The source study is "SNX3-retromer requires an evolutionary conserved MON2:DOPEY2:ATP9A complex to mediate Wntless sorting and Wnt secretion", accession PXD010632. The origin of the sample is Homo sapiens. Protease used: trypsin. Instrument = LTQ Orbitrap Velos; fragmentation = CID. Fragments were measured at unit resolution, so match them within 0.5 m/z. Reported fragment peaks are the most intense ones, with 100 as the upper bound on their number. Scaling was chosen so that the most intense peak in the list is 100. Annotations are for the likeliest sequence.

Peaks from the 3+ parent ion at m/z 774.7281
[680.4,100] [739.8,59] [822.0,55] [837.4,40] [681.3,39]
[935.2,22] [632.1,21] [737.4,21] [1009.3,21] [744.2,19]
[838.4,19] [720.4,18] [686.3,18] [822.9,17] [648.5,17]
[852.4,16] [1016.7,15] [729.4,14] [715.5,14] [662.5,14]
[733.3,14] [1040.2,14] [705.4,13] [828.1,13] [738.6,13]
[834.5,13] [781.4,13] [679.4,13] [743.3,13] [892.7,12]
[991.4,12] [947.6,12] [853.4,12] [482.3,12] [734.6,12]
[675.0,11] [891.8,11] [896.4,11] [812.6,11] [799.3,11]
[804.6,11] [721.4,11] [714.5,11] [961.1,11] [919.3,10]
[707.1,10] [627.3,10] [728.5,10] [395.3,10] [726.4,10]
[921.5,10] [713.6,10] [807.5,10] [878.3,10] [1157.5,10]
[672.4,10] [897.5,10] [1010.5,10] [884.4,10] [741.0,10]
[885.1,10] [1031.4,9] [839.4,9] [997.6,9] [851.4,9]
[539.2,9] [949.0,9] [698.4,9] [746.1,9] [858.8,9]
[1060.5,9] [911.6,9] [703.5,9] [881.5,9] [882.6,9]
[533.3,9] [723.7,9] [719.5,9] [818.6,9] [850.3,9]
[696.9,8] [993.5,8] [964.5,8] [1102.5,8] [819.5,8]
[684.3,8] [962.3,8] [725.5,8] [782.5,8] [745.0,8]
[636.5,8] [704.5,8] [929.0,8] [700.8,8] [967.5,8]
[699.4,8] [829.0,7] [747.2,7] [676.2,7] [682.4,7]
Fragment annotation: 395.3 = y3 | 482.3 = y4 | 680.4 = y6 | 681.3 = y6 13C | 781.4 = y7 | 782.5 = y7 13C | 822.0 = b16(2+) | 837.4 = y15(2+) | 852.4 = y8 | 896.4 = b9 | 964.5 = b19(2+)
Interpretation: GAGSYTIM(+15.99)VLFADQATPTSPIR(+10.01) (85%)
Modifications: oxidation on M8 and a heavy SILAC label on R22
Calculated monoisotopic mass: 2321.1601 Da
Explained intensity: 23%
Protein: Filamin-A (FLNA, P21333)
Residues: 842-863
Organism: Homo sapiens